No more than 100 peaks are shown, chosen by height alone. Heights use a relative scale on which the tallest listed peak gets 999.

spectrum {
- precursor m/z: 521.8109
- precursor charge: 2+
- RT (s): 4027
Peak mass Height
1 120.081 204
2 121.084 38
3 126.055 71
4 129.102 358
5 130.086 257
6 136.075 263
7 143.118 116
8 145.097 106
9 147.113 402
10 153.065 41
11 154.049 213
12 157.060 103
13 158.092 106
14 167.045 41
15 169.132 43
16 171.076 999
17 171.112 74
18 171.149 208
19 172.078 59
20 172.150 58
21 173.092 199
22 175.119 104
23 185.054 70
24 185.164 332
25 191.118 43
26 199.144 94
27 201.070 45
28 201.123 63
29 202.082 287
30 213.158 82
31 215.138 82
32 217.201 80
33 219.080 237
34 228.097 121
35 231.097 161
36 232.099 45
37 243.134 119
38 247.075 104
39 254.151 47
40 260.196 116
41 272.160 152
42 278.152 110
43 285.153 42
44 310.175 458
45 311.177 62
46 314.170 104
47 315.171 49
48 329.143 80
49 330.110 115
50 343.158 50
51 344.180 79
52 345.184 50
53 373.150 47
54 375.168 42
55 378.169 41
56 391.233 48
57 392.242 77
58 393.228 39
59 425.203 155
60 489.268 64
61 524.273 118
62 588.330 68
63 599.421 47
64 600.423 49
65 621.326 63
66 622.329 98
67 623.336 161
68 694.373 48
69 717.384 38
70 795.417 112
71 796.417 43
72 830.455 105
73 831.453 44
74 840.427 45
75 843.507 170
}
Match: VILEVNDLK - very high, 99%
Chemical formula: C47H83N11O15
Monoisotopic mass: 1041.6070 Da
Precursor error: +0.2 ppm
Intensity explained: 20%
Bonds covered: 6 of 8
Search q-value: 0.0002
Protein: Oligopeptide ABC transporter, ATP-binding protein (oppF, B4EXA6)
Protein positions: 11-19
Taxon: Proteus mirabilis
Neutral mass: 1041.607 Da
Order taken from the database: V1-I2, N6-D7
What each peak is:
129.102	y_1-H2O
130.086	y_1-NH3
147.113	y_1
185.164	a_2
213.158	b_2
260.196	y_2
489.268	y_4
588.330	y_5
717.384	y_6
830.455	y_7
831.453	y_7 iso1

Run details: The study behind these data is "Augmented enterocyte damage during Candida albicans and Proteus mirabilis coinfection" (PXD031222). Species in the dataset: Candida albicans and Proteus mirabilis HI4320. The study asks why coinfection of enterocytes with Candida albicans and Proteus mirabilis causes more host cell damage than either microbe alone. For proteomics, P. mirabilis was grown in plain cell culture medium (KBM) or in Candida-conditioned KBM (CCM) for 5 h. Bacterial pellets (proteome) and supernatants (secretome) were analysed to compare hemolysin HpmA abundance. The sample: strain: HI4320; medium: KBM cell culture medium; treatment: none (unconditioned medium); time: 5 h. Proteins were subjected to digestion with trypsin. The instrument used was Q Exactive HF.